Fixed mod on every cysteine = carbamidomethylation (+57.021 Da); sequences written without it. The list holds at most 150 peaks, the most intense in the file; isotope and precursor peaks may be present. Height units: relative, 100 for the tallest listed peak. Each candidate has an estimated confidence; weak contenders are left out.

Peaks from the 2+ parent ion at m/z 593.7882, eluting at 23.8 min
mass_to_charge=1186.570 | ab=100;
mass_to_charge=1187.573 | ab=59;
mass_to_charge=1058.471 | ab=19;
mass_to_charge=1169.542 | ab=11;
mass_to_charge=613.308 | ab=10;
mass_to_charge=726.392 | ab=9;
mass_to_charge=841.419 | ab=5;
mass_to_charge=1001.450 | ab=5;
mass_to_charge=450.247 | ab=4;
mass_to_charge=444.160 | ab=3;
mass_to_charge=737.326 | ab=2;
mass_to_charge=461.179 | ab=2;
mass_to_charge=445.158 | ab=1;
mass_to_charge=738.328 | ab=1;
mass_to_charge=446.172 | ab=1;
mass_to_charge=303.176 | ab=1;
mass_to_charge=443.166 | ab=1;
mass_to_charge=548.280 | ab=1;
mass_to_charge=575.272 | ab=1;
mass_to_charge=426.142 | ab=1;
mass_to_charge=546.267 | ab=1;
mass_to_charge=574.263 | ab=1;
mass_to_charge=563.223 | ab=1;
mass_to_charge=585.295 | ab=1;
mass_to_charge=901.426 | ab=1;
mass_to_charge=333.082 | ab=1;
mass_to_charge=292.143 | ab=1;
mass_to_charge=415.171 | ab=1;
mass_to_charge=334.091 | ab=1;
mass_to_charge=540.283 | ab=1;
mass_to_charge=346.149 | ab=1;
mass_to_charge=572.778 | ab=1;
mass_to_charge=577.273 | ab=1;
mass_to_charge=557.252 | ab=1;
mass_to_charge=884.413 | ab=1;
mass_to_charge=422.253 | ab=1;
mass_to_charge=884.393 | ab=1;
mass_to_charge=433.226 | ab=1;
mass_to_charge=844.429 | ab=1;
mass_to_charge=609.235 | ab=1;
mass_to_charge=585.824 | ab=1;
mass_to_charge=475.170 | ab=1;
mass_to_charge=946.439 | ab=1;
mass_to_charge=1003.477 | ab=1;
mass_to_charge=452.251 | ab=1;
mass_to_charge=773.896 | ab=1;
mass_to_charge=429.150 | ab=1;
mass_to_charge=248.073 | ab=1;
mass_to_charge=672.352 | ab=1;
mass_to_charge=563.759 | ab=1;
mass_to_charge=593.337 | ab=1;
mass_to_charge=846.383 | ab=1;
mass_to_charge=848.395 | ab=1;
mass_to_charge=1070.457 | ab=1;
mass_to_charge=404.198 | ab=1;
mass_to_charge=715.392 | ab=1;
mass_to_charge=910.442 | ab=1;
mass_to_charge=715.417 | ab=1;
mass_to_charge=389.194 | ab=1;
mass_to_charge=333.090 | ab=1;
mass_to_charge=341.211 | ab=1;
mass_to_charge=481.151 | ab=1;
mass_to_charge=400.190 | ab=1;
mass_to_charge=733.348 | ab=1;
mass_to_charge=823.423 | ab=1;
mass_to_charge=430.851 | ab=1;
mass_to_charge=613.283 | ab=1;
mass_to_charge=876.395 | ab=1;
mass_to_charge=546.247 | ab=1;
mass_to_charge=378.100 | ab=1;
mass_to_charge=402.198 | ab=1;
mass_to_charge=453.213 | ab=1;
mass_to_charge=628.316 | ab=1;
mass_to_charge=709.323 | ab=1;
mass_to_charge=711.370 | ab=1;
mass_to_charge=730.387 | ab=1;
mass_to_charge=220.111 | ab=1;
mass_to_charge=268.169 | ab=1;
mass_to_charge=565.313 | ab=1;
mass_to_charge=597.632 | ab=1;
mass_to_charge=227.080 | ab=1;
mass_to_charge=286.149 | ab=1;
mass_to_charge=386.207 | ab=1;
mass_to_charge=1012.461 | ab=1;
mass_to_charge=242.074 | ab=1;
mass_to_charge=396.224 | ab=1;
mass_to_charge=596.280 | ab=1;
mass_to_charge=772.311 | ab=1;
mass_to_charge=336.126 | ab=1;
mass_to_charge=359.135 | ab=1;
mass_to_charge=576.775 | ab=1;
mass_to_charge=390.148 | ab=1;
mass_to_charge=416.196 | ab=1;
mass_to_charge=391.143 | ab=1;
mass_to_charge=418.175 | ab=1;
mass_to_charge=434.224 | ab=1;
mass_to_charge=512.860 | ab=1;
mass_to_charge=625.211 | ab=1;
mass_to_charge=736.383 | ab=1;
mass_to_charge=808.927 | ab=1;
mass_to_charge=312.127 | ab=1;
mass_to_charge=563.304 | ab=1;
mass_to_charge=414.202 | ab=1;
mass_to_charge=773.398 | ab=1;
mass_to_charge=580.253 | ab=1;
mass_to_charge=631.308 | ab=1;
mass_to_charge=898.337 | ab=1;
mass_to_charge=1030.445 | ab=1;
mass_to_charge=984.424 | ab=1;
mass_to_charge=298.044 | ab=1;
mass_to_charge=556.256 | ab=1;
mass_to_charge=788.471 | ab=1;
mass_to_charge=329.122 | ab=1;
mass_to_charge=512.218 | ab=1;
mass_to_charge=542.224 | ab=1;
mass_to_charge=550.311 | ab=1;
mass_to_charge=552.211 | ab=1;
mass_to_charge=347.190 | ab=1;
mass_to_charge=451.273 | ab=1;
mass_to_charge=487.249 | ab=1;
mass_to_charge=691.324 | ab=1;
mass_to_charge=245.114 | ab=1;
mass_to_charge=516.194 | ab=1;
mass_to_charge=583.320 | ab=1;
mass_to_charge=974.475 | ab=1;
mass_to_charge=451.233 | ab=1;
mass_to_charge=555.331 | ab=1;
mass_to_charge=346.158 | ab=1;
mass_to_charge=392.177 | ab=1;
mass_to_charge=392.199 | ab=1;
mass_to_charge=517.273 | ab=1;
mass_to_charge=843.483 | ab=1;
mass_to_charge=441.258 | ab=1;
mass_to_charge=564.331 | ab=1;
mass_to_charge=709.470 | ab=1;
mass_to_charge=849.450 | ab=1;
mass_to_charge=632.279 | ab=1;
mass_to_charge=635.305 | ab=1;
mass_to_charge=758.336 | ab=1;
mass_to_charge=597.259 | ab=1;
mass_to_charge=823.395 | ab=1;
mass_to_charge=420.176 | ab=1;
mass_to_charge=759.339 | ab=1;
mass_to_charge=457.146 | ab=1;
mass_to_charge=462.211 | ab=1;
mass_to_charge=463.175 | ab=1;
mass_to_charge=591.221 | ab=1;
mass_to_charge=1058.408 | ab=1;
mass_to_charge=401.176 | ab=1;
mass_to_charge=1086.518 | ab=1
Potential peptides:
1) KGCDLYFQR - 0.99
Formula: C52H79N15O15S
Theoretical neutral mass: 1185.5601 Da
Intensity explained: 76%
Backbone bonds with an ion: 8 of 8
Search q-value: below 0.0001
Protein match: Aminopeptidase N (pepN, P37893)
Organism: Caulobacter vibrioides
Labelled peaks:
286.149  y2-NH3
303.176  y2
443.166  b4-H2O
446.172  GCDL internal
450.247  y3
461.179  b4
546.267  a5
552.211  CDLY internal
556.256  b5-H2O
574.263  b5
596.280  y4-NH3
613.308  y4
726.392  y5
737.326  b6
738.328  b6 M+1
841.419  y6
884.393  b7
984.424  y7-NH3
1001.450  y7
1012.461  b8
1058.471  y8
1186.570  precursor
1187.573  precursor M+1

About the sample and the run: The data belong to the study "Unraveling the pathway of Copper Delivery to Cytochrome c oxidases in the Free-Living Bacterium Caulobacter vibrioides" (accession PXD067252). Taxonomy: Caulobacter vibrioides NA1000. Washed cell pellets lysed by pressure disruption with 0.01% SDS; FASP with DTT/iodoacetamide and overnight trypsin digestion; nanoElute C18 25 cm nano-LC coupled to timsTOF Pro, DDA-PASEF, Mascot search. Recorded for this sample: strain: NA1000; material: whole cells. Proteins were subjected to digestion with trypsin. MS/MS acquired on timsTOF Pro.